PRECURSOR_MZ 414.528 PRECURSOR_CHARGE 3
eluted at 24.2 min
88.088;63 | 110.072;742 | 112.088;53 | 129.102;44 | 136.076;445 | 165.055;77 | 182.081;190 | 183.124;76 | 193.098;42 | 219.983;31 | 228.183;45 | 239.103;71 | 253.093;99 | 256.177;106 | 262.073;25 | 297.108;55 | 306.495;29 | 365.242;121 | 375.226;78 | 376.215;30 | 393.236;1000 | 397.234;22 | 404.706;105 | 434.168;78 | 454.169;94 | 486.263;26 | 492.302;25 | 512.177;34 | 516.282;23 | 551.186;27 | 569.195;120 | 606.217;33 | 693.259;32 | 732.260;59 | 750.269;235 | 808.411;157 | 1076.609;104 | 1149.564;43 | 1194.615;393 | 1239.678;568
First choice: RVHVGSGDHDY, 99%
Molecular formula: C52H76N18O18
Theoretical neutral mass: 1240.5585 Da
Share of listed intensity explained: 65%
Backbone bonds with an ion: 7 of 10
From protein: Peroxisome proliferator-activated receptor gamma coactivator-related protein 1 (PPRC1, Q5VV67)
Residues: 1288-1298
Precursor neutral mass: 1240.562 Da
Annotated peaks: H immonium 110.07, R-NH3 immonium 112.09, Y immonium 136.08, y1 182.08, a2 228.18, internal DH 253.09, b2 256.18, y2 297.11, a3 365.24, b3-H2O 375.23, b3 393.24, b8++ 404.71, y3 434.17, b4 492.30, y5 606.22, y7-H2O 732.26, y7 750.27, b8 808.41

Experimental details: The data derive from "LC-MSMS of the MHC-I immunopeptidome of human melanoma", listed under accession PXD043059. The sample under study is from Homo sapiens. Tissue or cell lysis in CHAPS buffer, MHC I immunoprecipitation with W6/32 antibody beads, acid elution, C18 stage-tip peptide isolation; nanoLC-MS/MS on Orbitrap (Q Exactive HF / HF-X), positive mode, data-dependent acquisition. The sample: extract: MHC class I immunoprecipitated peptides. These are peptides measured without any protease digest.